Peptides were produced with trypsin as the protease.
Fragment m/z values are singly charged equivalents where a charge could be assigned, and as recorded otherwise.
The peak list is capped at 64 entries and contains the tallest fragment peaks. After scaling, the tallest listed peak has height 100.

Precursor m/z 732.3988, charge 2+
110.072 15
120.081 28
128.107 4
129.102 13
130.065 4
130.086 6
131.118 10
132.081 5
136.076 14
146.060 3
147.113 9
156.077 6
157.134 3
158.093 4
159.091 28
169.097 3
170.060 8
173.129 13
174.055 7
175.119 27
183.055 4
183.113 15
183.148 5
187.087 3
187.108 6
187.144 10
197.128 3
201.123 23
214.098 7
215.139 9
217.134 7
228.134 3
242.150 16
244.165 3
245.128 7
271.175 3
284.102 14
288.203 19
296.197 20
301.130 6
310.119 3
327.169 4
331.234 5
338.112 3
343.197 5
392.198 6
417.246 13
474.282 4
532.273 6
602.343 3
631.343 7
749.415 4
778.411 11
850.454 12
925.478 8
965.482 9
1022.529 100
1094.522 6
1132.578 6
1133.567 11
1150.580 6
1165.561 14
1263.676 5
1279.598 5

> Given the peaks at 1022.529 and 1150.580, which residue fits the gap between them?
Gap of 128.051 observed, consistent with residue mass 128.059 for glutamine (Q).

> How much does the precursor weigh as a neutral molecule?
Applying (m/z − 1.00728) × 2 yields 1462.783 Da.

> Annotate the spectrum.
mz,ion
1022.529,y8
120.081,Imm-F
175.119,y1
201.123,b2
296.197,b3-H2O
288.203,y2
242.150,int LQ
183.113,b2-H2O
173.129,a2
417.246,y3
1133.567,y9-NH3
778.411,y6
187.144,int TL-CO
215.139,int TL
925.478,y7
631.343,y5
217.134,int PF-CO
245.128,int PF
392.198,int PFF
1132.578,y9-H2O
532.273,y4
1150.580,y9
1263.676,y10
343.197,int TLQ
158.093,y1-NH3
197.128,int TL-H2O
271.175,y2-NH3

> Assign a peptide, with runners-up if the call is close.
VTLQPFFVDELR
Conf.: 99%
Also possible: -